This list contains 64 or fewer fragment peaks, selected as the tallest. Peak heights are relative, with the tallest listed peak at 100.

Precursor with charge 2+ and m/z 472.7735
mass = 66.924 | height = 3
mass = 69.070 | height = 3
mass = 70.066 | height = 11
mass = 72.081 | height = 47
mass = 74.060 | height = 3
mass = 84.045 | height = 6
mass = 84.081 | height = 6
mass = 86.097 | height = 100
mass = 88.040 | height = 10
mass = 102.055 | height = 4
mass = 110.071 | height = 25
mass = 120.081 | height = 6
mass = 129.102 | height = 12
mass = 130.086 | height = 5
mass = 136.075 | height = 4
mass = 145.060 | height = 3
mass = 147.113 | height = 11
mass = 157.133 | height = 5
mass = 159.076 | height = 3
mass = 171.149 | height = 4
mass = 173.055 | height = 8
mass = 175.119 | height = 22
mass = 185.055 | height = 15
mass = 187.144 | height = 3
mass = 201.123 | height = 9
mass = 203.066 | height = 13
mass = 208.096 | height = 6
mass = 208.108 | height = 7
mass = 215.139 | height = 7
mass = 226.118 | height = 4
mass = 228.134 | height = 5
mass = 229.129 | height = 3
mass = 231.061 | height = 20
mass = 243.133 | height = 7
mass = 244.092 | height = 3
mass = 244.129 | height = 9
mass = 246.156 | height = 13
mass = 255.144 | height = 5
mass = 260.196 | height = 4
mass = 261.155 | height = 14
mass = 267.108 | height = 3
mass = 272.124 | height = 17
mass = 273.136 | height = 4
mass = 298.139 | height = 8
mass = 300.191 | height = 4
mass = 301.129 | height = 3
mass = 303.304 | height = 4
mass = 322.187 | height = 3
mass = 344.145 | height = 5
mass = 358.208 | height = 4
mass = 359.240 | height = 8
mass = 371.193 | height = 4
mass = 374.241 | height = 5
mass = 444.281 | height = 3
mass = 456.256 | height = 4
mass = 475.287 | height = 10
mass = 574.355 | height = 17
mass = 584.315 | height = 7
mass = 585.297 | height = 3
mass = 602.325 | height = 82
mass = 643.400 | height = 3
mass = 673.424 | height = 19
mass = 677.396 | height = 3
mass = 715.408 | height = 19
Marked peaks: 147.113 -> y1 +K | 261.155 -> y2 +N | 374.241 -> y3 +I | 475.287 -> y4 +T | 574.355 -> y5 +V | 673.424 -> y6 +V | 173.055 -> b2 +DG | 272.124 -> b3 +V | 371.193 -> b4 +V | 129.102 -> y1-H2O | 130.086 -> y1-NH3 | 88.040 -> a1 | 145.060 -> a2 | 244.129 -> a3 | 187.144 -> internal-TI-CO | 201.123 -> internal-VT | 215.139 -> internal-TI | 228.134 -> internal-IN | 300.191 -> internal-VVT | 72.081 -> imm. V | 74.060 -> imm. T | 84.081 -> imm. K-NH3 | 86.097 -> imm. L/I
Top candidate: DGVVVTINK
Match confidence: 99%
Modifications: none
Molecular formula: C41H73N11O14
Bond coverage: 7 of 8
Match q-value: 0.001
Measured neutral mass: 943.532 Da
Order not shown by the fragments: D1-G2

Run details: Sample: Mus musculus. Conditions of this sample: strain: TSGFP trophoblast stem cell line; material: trophoblast stem cells; genotype: Tbl1x-3xFlag overexpression; treatment: PD0325901; dose: 3 µM; extract: anti-FLAG co-immunoprecipitation of nuclear extract, on-bead digest; method: Q Exactive HF. The protease here was trypsin. Precursors were fragmented using HCD.